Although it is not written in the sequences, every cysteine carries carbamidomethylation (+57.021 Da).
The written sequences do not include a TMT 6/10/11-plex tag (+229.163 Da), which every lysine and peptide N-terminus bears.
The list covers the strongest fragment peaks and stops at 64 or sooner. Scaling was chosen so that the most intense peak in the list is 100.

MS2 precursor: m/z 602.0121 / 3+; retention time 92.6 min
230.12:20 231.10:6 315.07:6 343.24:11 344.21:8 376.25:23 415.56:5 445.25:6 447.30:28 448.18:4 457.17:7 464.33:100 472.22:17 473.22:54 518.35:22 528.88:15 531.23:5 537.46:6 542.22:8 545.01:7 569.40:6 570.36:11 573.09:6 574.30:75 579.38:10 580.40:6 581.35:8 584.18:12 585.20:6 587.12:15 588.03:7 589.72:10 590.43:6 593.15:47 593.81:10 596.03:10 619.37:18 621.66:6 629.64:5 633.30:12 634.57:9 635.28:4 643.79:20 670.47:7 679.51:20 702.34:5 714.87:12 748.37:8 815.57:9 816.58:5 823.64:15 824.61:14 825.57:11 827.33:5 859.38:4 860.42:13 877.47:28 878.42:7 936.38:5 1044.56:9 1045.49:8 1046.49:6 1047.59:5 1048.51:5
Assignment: LREALDEETAAK - 99%
Mods: only the fixed ones; Calculated mass: 1803.0144 Da; Share of listed intensity explained: 45%; Cleavages seen: 7 of 11; Measured neutral mass: 1803.014 Da
Peak assignments:
230.12 20 n/a
231.10 6 n/a
315.07 6 n/a
343.24 11 b1
344.21 8 n/a
376.25 23 y1
415.56 5 n/a
445.25 6 n/a
447.30 28 y2
448.18 4 y2+i
457.17 7 n/a
464.33 100 b6(2+)
472.22 17 n/a
473.22 54 n/a
518.35 22 y3
528.88 15 b7(2+)
531.23 5 n/a
537.46 6 n/a
542.22 8 n/a
545.01 7 n/a
569.40 6 n/a
570.36 11 n/a
573.09 6 n/a
574.30 75 n/a
579.38 10 n/a
580.40 6 n/a
581.35 8 n/a
584.18 12 n/a
585.20 6 n/a
587.12 15 n/a
588.03 7 n/a
589.72 10 n/a
590.43 6 n/a
593.15 47 b8(2+)
593.81 10 n/a
596.03 10 p-H2O(3+)
619.37 18 y4
621.66 6 n/a
629.64 5 n/a
633.30 12 n/a
634.57 9 n/a
635.28 4 n/a
643.79 20 b9(2+)
670.47 7 b10-H2O(2+)
679.51 20 b10(2+)
702.34 5 n/a
714.87 12 b11(2+)
748.37 8 y5
815.57 9 n/a
816.58 5 n/a
823.64 15 n/a
824.61 14 n/a
825.57 11 n/a
827.33 5 n/a
859.38 4 n/a
860.42 13 y6-NH3
877.47 28 y6
878.42 7 y6+i
936.38 5 n/a
1044.56 9 n/a
1045.49 8 n/a
1046.49 6 n/a
1047.59 5 n/a
1048.51 5 n/a

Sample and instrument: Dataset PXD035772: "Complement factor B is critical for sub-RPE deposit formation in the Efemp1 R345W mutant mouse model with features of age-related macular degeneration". This one is from Mus musculus. Protease: trypsin. The spectra come from Orbitrap Fusion Lumos, and fragmentation was by CID. Fragment m/z values are accurate only to about 0.5.